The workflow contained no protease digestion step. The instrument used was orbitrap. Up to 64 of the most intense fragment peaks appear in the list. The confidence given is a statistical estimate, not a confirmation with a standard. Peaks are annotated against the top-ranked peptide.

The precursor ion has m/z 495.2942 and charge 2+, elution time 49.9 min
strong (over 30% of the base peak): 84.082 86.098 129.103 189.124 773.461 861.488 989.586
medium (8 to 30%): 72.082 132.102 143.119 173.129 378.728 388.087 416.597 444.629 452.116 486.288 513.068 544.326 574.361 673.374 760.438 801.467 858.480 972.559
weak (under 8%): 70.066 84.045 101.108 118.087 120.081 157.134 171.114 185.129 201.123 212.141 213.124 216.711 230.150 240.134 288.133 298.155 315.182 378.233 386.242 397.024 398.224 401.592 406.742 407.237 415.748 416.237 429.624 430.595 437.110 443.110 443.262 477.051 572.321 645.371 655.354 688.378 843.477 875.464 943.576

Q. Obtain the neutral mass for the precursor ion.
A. Result 988.574 Da; calc: (m/z − 1.00728) × 2.

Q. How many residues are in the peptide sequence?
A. Number of residues: 9.

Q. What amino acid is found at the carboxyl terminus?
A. Leucine or isoleucine, i.e. L/I.

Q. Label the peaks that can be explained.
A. 132.102 (y1), 189.124 (y2), 574.361 (y6), 760.438 (y7), 861.488 (y8), 230.150 (b2), 416.237 (b3), 544.326 (b4), 688.378 (b6), 801.467 (b7), 858.480 (b8), 171.114 (y2-H2O), 843.477 (y8-H2O), 212.141 (b2-H2O), 213.124 (b2-NH3), 398.224 (b3-H2O), 101.108 (a1), 486.288 (p-H2O 2+), 989.586 (p), 386.242 (int(KGSI)), 84.082 (K-NH3 immonium), 86.098 (L/I immonium)

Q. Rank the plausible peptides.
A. KTWKGSIGL
Assignment confidence: 0.99